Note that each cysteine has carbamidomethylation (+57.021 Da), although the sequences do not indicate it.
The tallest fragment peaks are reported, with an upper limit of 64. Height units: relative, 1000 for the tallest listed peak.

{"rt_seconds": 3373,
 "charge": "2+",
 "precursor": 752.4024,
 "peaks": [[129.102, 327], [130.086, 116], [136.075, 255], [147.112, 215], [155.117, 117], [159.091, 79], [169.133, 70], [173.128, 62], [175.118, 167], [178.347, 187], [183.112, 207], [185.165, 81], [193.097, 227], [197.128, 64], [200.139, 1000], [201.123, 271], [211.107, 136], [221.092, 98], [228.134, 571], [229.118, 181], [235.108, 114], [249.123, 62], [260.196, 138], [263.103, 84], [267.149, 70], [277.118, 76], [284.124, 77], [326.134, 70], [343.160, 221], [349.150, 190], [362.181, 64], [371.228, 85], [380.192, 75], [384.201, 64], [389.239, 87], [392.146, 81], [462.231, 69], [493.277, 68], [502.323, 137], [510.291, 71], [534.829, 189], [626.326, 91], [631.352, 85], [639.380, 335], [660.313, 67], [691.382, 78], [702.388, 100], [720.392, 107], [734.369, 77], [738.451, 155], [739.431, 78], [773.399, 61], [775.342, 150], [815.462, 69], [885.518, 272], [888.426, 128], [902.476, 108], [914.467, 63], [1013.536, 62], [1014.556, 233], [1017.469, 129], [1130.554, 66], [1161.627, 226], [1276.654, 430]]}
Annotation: {"200.139": "a2", "228.134": "b2", "1276.654": "y10", "639.380": "y5", "129.102": "y1-H2O", "885.518": "y7", "201.123": "int(LD-CO)", "1014.556": "y8", "1161.627": "y9", "343.160": "b3", "147.112": "y1", "229.118": "int(LD)", "738.451": "y6", "260.196": "y2", "502.323": "y4", "211.107": "b2-NH3", "130.086": "y1-NH3", "235.108": "int(DF-CO)", "389.239": "y3", "371.228": "y3-H2O", "263.103": "int(DF)", "392.146": "int(DFE)", "277.118": "int(FE)", "380.192": "int(HIE)", "326.134": "b3-NH3", "493.277": "int(HIEL)", "362.181": "int(HIE-H2O)", "384.201": "int(FVH)", "249.123": "int(FE-CO)"}
Likeliest peptide: NLDFEFVHIELK - high, 90%
PTMs: none
Mass error: +8.8 ppm
Share of listed intensity explained: 61%
Backbone bonds with an ion: 10 of 11
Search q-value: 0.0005
Neutral mass: 1502.790 Da

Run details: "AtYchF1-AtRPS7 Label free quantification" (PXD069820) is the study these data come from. Sampled organism(s): Arabidopsis thaliana. The sample: material: whole seedlings; time: 11 days old. The peptides come from proteins digested with trypsin. How were the spectra acquired? On Orbitrap Fusion Lumos, using HCD.